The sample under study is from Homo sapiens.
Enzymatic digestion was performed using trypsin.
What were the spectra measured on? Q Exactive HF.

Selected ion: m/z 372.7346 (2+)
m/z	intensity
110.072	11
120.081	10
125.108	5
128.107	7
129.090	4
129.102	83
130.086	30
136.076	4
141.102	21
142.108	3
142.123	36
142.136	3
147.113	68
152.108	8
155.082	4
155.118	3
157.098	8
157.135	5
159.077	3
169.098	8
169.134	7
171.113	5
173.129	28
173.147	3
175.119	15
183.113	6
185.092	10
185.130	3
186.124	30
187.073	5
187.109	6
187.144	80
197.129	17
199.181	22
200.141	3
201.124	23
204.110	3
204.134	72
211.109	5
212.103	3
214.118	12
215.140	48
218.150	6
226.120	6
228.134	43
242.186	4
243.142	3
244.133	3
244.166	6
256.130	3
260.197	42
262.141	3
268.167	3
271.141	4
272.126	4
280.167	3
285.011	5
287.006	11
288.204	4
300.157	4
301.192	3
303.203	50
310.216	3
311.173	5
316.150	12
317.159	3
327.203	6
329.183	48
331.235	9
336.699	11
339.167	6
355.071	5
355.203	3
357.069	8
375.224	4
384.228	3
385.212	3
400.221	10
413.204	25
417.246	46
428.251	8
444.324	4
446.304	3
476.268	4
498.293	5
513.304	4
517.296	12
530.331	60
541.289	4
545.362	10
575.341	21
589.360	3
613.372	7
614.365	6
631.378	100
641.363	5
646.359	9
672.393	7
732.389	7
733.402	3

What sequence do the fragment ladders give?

The precursor, m/z 372.7346 with charge state 2+, has neutral mass 743.455 Da.

y ions, from the C-terminus, starting at water plus a proton (19.018):
y1 147.113: +128.095 = K
y2 204.134: +57.021 = G
y3 303.203: +99.069 = V
y4 417.246: +114.043 = N
y5 530.331: +113.085 = L/I
y6 631.378: +101.047 = T
The last y ion falls 113.08 short of MH+, which corresponds to L/I

Matched peptide: ITLNVGK. Calculated mass: 743.454 Da. The steps do not tell L from I, so the letters chosen there are not shown by the ladders.

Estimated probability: 99%
Labelled peaks:
- 631.38: y6
- 129.10: y1-H2O
- 187.14: a2
- 204.13: y2
- 147.11: y1
- 530.33: y5
- 303.20: y3
- 215.14: b2
- 329.18: int. TLN
- 417.25: y4
- 228.13: int. LN
- 130.09: y1-NH3
- 186.12: y2-H2O
- 197.13: b2-H2O
- 214.12: int. NV
- 400.22: y4-NH3
- 157.10: int. VG
- 428.25: int. TLNV
- 613.37: y6-H2O
- 327.20: int. LNV
- 187.11: y2-NH3
- 311.17: int. TLN-H2O
- 513.30: y5-NH3
- 271.14: int. NVG
- 384.23: int. LNVG
- 200.14: int. LN-CO
- 310.22: b3-H2O